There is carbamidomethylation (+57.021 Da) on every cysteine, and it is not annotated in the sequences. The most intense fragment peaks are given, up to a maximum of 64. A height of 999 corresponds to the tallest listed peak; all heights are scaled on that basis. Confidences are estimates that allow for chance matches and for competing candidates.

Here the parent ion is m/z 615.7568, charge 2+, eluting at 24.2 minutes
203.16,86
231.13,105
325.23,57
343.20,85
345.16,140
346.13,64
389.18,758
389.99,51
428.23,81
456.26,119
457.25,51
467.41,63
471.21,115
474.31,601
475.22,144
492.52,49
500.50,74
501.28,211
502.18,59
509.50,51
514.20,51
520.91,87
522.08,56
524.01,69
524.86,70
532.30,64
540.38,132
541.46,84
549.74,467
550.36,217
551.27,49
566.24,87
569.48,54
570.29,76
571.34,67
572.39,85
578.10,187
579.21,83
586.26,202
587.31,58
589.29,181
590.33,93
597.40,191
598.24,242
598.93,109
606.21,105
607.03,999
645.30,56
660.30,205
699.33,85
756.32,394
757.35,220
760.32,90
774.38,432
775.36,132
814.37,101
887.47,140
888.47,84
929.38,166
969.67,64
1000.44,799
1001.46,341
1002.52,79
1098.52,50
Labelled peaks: [(471.21, "y5"), (586.26, "y6"), (699.33, "y7"), (814.37, "y8"), (929.38, "y9"), (1000.44, "y10"), (566.24, "y11^2"), (231.13, "b2"), (532.30, "b5"), (645.30, "b6"), (760.32, "b7"), (514.20, "b5-H2O"), (203.16, "a2"), (389.18, "a4"), (607.03, "prec-H2O^2"), (587.31, "y6 isotope"), (1001.46, "y10 isotope")]
Plausible peptides:
1) VMADDLDSGHNG (99%)
Mods: none; Calculated mass: 1229.4983 Da; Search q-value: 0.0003; From protein: Protocadherin-12 (PCDH12, Q9NPG4); Location: 376-387; Cleavage: one end was not made by the enzyme; Stretches of unproven order: S8-G12

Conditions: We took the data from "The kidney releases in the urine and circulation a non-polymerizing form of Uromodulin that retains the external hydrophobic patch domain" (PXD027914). Sample organism: Homo sapiens. The sample was digested using chymotrypsin. These are CID spectra. The fragment scans are low resolution (about ±0.5 m/z).